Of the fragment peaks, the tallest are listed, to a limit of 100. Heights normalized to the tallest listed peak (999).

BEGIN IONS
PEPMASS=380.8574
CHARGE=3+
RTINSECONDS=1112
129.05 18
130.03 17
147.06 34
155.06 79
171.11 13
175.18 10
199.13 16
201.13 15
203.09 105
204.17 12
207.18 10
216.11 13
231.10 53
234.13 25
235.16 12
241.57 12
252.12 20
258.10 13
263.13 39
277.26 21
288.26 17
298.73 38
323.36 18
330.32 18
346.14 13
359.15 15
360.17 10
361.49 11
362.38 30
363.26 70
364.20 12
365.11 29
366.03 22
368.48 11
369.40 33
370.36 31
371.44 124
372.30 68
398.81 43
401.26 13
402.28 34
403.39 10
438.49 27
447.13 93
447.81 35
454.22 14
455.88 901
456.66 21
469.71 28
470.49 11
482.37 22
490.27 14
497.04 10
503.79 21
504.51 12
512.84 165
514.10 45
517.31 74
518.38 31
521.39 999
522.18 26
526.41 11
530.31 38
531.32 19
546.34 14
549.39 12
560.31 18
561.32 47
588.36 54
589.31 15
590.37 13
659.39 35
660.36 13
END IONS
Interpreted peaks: 402.28 = y3, 517.31 = y4, 588.36 = y5, 659.39 = y6, 398.81 = y7^2, 455.88 = y8^2, 521.39 = y9^2, 231.10 = b2, 482.37 = b4, 277.26 = b5^2, 203.09 = a2, 447.13 = y8-H2O^2 or y8-NH3^2, 403.39 = y3 isotope, 518.38 = y4 isotope, 589.31 = y5 isotope, 660.36 = y6 isotope
ID: VMNHAADNIR, probability 99%
Chemical formula: C46H77N17O15S
Theoretical neutral mass: 1139.5506 Da
Error: -0.2 ppm
Matched intensity: 62%
Bonds covered: 7 of 9
Residues whose order the peaks leave open: N8-R10

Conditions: Peptides were generated by digestion with trypsin. Data were collected with CID fragmentation on LTQ Orbitrap Velos. Fragment masses are of low resolution, good to about 0.5 m/z.